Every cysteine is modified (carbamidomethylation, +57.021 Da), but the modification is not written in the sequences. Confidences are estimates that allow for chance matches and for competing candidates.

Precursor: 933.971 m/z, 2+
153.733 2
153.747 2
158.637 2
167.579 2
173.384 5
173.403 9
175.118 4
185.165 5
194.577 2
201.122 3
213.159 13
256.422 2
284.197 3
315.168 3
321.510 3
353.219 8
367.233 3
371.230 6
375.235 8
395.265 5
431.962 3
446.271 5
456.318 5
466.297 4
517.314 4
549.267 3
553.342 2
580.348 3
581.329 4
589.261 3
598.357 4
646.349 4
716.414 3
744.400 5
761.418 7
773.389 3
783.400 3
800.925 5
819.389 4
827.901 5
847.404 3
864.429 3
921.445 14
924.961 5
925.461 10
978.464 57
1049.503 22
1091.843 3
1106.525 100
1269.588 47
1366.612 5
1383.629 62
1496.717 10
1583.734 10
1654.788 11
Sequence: VLASLNYGAGGW[+31.9898]EAATVR
Estimated confidence: strong
Also possible: n/a
Calculated monoisotopic mass: 1865.9272 Da | Explained intensity: 87% | Bonds covered: 15 of 17 | Neutral mass: 1865.927 Da
Peak annotations: 175.118 [y1], 185.165 [a2], 201.122 [int SL], 213.159 [b2], 284.197 [b3], 315.168 [int SLN], 353.219 [b4-H2O], 371.230 [b4], 375.235 [y3], 446.271 [y4], 466.297 [b5-H2O], 517.314 [y5], 580.348 [b6-H2O], 581.329 [b6-NH3], 598.357 [b6], 646.349 [y6], 744.400 [b7-NH3], 761.418 [b7], 819.389 [y16-NH3^2], 827.901 [y16^2], 847.404 [y7-NH3], 864.429 [y7], 921.445 [y8], 924.961 [prec-H2O^2], 925.461 [prec-NH3^2], 978.464 [y9], 1049.503 [y10], 1106.525 [y11], 1269.588 [y12], 1366.612 [y13-NH3], 1383.629 [y13], 1496.717 [y14], 1583.734 [y15], 1654.788 [y16]

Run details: The material is from Ferrimicrobium acidiphilum DSM 19497. Conditions of this sample: run type: fraction series; strain: DSM 19497; material: cells; fraction: basic reverse phase fraction 02. The proteins were cleaved with trypsin. The fragmentation method was HCD, and the measurements were made on Orbitrap Fusion.